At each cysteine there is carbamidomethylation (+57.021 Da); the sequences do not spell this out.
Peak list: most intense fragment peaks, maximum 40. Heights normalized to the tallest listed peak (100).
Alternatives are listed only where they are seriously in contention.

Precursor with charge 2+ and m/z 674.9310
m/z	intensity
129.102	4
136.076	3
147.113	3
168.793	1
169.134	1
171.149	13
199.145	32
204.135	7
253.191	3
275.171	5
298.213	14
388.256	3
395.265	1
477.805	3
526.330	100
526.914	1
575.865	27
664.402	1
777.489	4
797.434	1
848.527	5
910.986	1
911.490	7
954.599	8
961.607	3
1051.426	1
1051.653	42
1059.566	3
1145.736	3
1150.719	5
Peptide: VVVPPKELVLAGK (confident, 99%)
PTMs: none; Theoretical neutral mass: 1347.8490 Da; Precursor mass error: -1.1 ppm; Share of listed intensity explained: 90%; Bonds covered: 7 of 12; Protein: Dynactin subunit 4 (DCTN4, Q9UJW0); Taxon: Homo sapiens; Order taken from the database: P5-V9
Matched peaks: 147.113 y1 | 204.135 y2 | 275.171 y3 | 388.256 y4 | 954.599 y9 | 477.805 y9 2+ | 1051.653 y10 | 526.330 y10 2+ | 1150.719 y11 | 575.865 y11 2+ | 199.145 b2 | 298.213 b3 | 395.265 b4 | 961.607 b9 | 1145.736 b11 | 129.102 y1-H2O | 171.149 a2 | 664.402 PPKELV internal

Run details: The sample was taken from Homo sapiens. Digested with trypsin. Fragmented by HCD.